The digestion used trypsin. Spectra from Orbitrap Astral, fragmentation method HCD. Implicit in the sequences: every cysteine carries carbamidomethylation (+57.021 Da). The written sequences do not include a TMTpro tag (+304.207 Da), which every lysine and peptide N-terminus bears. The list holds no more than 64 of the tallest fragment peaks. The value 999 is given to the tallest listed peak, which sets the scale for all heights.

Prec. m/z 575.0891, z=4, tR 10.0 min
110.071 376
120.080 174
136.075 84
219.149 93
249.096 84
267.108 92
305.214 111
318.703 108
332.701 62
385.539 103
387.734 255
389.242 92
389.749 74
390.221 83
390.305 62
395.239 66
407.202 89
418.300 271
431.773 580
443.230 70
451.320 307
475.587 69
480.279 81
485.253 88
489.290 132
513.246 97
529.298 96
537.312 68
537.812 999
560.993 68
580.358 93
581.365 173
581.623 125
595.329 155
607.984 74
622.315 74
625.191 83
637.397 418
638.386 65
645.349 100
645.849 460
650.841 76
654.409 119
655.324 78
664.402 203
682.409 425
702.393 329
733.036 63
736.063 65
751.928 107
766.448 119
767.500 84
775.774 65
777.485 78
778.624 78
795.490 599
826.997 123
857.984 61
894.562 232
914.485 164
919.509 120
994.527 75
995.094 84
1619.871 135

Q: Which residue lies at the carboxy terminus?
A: Residue: lysine (K).

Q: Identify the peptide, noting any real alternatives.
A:
* LYTLVLTDPDAPSRK 0.99

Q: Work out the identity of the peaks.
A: 136.08: immonium Y, 305.21: whole tag, 390.31: a1, 418.30: b1, 431.77: y5 2+, 451.32: y1, 480.28: y6-H2O 2+, 489.29: y6 2+, 529.30: y7-NH3 2+, 537.81: y7 2+, 581.37: b2, 595.33: y8 2+, 645.85: y9 2+, 654.41: a3, 664.40: b3-H2O, 682.41: b3, 702.39: y10 2+, 751.93: y11 2+, 766.45: p 3+, 767.50: a4, 777.49: b4-H2O, 795.49: b4, 894.56: b5

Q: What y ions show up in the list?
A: y1, y5, y6, y7, y8, y9, y10 and y11.